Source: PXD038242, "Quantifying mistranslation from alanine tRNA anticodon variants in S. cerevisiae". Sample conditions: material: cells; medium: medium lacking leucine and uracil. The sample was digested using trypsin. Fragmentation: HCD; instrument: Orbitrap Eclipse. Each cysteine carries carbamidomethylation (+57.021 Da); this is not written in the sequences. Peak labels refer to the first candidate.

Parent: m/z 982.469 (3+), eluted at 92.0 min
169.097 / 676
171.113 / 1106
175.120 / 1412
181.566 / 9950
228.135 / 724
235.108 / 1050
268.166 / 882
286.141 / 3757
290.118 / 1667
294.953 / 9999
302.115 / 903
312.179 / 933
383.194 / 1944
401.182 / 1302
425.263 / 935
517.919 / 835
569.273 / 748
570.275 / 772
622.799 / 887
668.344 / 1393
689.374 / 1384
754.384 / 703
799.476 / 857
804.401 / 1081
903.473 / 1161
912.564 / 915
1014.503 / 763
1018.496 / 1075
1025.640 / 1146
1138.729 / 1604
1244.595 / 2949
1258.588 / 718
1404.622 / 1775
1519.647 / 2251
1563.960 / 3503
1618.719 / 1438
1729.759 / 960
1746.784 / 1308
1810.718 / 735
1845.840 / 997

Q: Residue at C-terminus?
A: Arginine (R)

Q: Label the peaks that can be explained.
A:
171.11 → b2
175.12 → y1
268.17 → internal PAV
286.14 → b3
312.18 → y2
383.19 → internal PAVD
401.18 → internal VDW
425.26 → y3
569.27 → internal PAVDW
622.80 → y10^2+
668.34 → internal PAVDWV
689.37 → y5
804.40 → y6
903.47 → y7
1018.50 → y8
1244.60 → y10
1404.62 → y11
1519.65 → y12
1618.72 → y13
1729.76 → y14-NH3
1746.78 → y14
1845.84 → y15

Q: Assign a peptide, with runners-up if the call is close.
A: GIDFPAVDWVVQVDCPEDVDTYIHR
Estimated confidence: confident, 99%
Competing matches: none found

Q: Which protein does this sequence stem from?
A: ATP-dependent RNA helicase HCA4 (HCA4, P20448), residues 356 to 380.

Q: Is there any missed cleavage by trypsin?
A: No missed cleavages.

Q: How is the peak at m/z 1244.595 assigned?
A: At m/z 1244.595: y10, corresponding to the last 10 residues (PEDVDTYIHR), charge 1+.